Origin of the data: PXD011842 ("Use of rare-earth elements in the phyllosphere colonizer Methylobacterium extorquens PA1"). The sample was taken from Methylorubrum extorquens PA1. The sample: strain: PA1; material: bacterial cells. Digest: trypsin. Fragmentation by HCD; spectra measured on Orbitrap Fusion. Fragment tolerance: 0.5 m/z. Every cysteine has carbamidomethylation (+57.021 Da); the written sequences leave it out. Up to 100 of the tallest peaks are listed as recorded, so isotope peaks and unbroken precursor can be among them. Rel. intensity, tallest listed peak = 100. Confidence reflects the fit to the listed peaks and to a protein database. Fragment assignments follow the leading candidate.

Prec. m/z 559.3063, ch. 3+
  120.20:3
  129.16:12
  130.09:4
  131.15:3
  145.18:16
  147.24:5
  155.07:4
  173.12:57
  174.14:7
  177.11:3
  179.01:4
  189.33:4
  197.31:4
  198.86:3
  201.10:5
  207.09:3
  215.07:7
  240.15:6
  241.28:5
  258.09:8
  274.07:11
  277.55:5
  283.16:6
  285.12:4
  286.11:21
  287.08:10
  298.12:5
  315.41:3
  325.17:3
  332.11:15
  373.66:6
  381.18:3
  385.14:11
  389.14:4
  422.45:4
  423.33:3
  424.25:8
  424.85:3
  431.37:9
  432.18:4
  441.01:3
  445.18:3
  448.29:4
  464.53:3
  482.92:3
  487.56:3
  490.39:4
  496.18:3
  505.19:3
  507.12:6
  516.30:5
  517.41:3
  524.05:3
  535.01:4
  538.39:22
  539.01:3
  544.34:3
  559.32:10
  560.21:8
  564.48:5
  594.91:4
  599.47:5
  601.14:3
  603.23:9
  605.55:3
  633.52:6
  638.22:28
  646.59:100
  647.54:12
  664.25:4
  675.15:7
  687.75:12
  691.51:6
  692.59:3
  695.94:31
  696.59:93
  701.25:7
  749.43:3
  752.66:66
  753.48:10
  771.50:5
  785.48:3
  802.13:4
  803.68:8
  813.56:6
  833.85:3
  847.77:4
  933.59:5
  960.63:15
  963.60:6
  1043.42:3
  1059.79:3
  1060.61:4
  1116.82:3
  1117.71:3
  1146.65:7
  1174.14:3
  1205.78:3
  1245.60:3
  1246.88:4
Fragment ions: 332.11 (y3) | 544.34 (y5) | 691.51 (y6) | 424.25 (y7++) | 538.39 (y9++) | 603.23 (y10++) | 646.59 (y11++) | 695.94 (y12++) | 752.66 (y13++) | 173.12 (b1) | 286.11 (b2) | 385.14 (b3) | 601.14 (b5) | 1245.60 (b10) | 129.16 (y1-H2O) | 145.18 (a1) | 431.37 (y4 or y11+++) | 120.20 (F immonium) | 692.59 (y6 13C)
Proposed sequence: (+43.01)-EIVSELDRFIVGQK
ID confidence: strong
Mods: carbamylation on the N-terminus | Intensity explained: 44% | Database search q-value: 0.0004 | Source protein: ATP-dependent protease ATPase subunit HslU (hslU, A9W0F3) | Residues: 8-21